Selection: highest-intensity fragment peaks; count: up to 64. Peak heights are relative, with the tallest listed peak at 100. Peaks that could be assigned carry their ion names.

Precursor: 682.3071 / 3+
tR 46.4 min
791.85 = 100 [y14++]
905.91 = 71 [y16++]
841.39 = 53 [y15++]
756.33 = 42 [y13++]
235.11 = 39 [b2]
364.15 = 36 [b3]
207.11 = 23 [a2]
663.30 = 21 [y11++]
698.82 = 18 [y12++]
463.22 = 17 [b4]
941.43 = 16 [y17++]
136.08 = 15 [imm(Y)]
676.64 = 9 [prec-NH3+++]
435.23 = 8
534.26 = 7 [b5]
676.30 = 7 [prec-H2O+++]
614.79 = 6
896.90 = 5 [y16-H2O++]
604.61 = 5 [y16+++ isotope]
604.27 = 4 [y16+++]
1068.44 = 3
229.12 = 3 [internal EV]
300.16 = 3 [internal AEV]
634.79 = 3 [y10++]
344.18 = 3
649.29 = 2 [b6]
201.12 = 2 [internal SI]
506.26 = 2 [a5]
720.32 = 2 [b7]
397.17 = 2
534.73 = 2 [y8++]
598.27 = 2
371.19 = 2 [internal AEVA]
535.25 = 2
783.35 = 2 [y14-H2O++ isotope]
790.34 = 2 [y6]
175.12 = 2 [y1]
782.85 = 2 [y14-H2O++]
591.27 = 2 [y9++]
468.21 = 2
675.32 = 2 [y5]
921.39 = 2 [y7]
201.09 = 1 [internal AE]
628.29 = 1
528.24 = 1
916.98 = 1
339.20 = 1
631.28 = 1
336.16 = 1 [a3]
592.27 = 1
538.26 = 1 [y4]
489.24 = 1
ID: YAEVADAGSIFMDHFTDR - confident
Elemental formula: C90H129N23O30S | Calculated monoisotopic mass: 2043.8996 Da | Cleavages seen: 15 of 17 | Measured neutral mass: 2043.899 Da | Order taken from the database: F15-D17

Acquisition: Experimental condition: run type: standard. Fragmentation = HCD. Origin: chemical peptide synthesis.